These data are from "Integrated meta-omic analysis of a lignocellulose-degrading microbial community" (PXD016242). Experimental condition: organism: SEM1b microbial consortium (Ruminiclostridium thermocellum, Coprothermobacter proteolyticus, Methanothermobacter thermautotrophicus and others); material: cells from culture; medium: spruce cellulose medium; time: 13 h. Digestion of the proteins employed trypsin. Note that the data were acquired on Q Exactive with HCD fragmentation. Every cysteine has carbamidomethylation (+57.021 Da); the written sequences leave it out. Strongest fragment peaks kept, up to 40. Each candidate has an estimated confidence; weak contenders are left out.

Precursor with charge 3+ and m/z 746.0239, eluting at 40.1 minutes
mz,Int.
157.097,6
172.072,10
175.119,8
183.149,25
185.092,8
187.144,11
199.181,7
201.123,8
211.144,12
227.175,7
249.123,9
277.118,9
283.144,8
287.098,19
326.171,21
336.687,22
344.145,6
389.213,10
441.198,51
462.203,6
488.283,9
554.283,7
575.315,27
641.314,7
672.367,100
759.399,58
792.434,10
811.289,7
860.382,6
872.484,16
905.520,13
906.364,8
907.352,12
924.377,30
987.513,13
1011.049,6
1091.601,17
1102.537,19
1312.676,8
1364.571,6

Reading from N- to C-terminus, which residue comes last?
Aspartate, i.e. D.

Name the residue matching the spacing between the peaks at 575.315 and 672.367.
Difference 97.052, in line with proline (P) (residue mass 97.053).

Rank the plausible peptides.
{"FEGEM[Oxidation]SNLPIDDLSPSVVRD": "high, 99%"}

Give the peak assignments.
internal-SP-CO (157.097), internal-LP-CO (183.149), internal-SP (185.092), internal-LS (201.123), internal-LP (211.144), a2 (249.123), b2 (277.118), internal-PID (326.171), y6++ (336.687), internal-IDD (344.145), y3 (389.213), internal-PIDD (441.198), internal-M[Oxidation]SNL (462.203), y4 (488.283), internal-PIDDL (554.283), y5 (575.315), internal-PIDDLS (641.314), y6 (672.367), y7 (759.399), b7 (811.289), b8-CH4SO (860.382), y8 (872.484), b8-H2O (906.364), b8-NH3 (907.352), b8 (924.377), y9 (987.513), y10 (1102.537), y12 (1312.676), b12 (1364.571)